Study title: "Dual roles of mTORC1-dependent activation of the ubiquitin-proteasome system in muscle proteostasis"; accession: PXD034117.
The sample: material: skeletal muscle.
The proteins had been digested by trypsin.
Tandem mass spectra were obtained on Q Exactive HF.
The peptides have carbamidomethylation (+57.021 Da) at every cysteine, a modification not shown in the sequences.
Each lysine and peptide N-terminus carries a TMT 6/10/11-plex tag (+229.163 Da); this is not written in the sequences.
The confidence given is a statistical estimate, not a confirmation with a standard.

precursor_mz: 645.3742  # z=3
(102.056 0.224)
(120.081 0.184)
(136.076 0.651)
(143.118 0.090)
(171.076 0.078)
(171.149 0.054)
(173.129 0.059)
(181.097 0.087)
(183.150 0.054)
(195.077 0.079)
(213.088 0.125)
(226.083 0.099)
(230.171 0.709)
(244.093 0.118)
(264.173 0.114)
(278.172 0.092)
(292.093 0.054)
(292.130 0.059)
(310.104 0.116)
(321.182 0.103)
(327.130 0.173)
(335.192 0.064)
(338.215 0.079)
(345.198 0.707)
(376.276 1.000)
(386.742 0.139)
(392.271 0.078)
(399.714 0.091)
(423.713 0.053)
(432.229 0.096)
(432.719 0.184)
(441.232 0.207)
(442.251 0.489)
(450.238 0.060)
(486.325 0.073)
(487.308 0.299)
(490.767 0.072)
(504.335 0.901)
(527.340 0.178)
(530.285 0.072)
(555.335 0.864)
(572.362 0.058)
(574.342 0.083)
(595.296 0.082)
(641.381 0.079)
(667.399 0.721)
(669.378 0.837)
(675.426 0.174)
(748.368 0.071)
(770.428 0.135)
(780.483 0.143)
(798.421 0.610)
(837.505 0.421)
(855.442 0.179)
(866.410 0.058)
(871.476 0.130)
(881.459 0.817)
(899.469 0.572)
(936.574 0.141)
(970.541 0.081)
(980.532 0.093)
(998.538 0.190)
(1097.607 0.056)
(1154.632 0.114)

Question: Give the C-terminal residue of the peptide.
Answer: Lysine [K].

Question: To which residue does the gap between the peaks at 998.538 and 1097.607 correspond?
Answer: Measured gap 99.069 versus residue mass 99.068: a match to valine (V).

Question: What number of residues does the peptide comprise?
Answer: Its length is 13 residues.

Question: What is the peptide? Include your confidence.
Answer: DPLNETVVGLYQK
Probability: 99%
Also possible: none found

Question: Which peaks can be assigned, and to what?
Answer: 376.28 is y1; 504.34 is y2; 667.40 is y3; 780.48 is y4; 837.51 is y5; 936.57 is y6; 345.20 is b1; 442.25 is b2; 555.34 is b3; 669.38 is b4; 798.42 is b5; 899.47 is b6; 998.54 is b7; 1097.61 is b8; 1154.63 is b9; 486.33 is y2-H2O; 487.31 is y2-NH3; 881.46 is b6-H2O; 980.53 is b7-H2O; 527.34 is a3; 641.38 is a4; 770.43 is a5; 871.48 is a6; 970.54 is a7; 226.08 is internal NE-H2O; 244.09 is internal NE; 292.13 is internal YQ; 102.06 is imm E; 136.08 is imm Y; 230.17 is cleaved tag

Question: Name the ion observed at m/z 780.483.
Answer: m/z 780.483 is y4: the last 4 residues (LYQK), charge 1+.